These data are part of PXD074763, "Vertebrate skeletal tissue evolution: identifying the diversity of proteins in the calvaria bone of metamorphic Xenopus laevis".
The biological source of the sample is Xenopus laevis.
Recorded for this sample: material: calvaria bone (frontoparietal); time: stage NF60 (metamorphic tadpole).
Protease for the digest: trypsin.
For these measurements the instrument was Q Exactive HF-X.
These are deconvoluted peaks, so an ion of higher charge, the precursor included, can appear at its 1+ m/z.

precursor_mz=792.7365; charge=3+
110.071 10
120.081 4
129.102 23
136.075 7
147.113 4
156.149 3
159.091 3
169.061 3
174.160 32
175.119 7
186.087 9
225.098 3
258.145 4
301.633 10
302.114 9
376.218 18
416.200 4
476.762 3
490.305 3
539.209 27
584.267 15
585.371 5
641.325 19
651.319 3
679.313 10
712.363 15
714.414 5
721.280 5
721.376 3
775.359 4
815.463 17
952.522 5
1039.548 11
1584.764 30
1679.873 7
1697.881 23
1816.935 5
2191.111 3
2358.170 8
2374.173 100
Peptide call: GQLDQHPIDGYLSHTELSPLR 0.90
Mods: none
Formula: C104H162N30O34
Calculated monoisotopic mass: 2375.1870 Da
Share of listed intensity explained: 28%
Bonds covered: 8 of 20
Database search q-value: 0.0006
Specificity: one end was not made by the enzyme
Marked peaks: 175.12 is y1, 585.37 is y5, 714.41 is y6, 815.46 is y7, 952.52 is y8, 476.76 is y8^2, 1039.55 is y9, 1697.88 is y15, 2191.11 is y19, 186.09 is b2, 679.31 is b6, 1679.87 is y15-H2O, 1816.94 is y16-H2O, 169.06 is b2-NH3, 651.32 is a6, 110.07 is Imm-H, 136.08 is Imm-Y